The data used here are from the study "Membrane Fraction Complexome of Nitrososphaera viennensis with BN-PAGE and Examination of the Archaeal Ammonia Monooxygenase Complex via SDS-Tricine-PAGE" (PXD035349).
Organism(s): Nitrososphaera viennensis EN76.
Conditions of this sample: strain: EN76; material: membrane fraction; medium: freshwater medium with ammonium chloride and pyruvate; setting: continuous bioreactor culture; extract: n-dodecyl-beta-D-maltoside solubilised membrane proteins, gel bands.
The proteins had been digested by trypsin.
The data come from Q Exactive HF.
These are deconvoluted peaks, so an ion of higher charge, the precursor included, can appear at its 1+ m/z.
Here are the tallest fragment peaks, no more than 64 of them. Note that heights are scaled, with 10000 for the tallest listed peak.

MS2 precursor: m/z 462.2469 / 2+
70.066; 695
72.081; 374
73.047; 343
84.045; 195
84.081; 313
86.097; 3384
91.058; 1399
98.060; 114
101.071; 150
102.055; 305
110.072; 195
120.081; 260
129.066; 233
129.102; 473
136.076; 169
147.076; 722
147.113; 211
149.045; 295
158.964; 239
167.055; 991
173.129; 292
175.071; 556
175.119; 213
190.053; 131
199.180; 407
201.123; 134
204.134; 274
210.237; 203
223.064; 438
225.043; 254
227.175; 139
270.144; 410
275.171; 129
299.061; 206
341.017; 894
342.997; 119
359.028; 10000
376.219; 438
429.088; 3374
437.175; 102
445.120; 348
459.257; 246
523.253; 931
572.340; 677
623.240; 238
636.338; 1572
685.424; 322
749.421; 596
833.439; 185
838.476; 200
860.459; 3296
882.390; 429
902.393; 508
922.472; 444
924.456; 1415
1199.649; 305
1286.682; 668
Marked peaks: 147.113 (y1 +K), 204.134 (y2 +G), 275.171 (y3 +A), 376.219 (y4 +T), 523.253 (y5 +M[Oxidation]), 636.338 (y6 +I), 749.421 (y7 +I), 175.071 (b2 +SS), 129.102 (y1-H2O), 459.257 (y5-CH4SO), 572.340 (y6-CH4SO), 685.424 (y7-CH4SO), 270.144 (b3-H2O), 147.076 (a2), 84.081 (K-NH3 immonium), 86.097 (L/I immonium)
Peptide: SSIIM[Oxidation]TAGK 99%
Molecular formula: C38H70N10O14S
Error: -0.1 ppm
Explained intensity: 27%
Protein: CARDB domain-containing protein (NVIE_028570, A0A060HUM0)
Measured neutral mass: 922.479 Da
Specificity: one end was not made by the enzyme